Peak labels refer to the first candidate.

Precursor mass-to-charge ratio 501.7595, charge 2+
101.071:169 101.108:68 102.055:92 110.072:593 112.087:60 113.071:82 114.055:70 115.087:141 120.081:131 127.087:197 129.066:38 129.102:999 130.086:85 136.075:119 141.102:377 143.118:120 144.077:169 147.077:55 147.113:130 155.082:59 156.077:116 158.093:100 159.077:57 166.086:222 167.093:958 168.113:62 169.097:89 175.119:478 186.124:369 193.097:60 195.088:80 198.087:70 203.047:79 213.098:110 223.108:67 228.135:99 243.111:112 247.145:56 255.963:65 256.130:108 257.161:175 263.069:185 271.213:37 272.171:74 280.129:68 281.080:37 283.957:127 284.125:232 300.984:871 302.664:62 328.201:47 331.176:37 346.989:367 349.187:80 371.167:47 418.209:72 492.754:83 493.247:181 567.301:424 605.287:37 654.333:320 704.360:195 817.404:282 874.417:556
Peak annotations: 175.119 [y1 +R], 567.301 [y4 +PTH(+57.02)], 654.333 [y5 +S], 817.404 [y6 +Y], 874.417 [y7 +G], 186.124 [b2 +KG], 349.187 [b3 +Y], 158.093 [y1-NH3], 168.113 [b2-H2O], 169.097 [b2-NH3], 331.176 [b3-H2O], 418.209 [b4-H2O], 101.108 [a1], 492.754 [precursor-H2O 2+], 493.247 [precursor-NH3 2+], 110.072 [H immonium], 112.087 [R-NH3 immonium], 136.075 [Y immonium]
Match: KGYSPTH(+57.02)R
Confidence: 70%
Lower-ranked matches: anything else (confidence 30%)
Precursor neutral mass: 1001.504 Da

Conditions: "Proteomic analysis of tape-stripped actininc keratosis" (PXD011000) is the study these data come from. The sample was prepared from Homo sapiens. Tape-stripped stratum corneum; RapiGest extraction with sonication and heating, TCEP reduction, iodoacetamide alkylation, trypsin digestion, Oasis HLB desalting; label-free LC-MS/MS on Q Exactive. Sample conditions: material: skin stratum corneum (tape strip); clinical group: normal skin. The protein sample was treated with trypsin for digestion. Instrument = Q Exactive; fragmentation = HCD.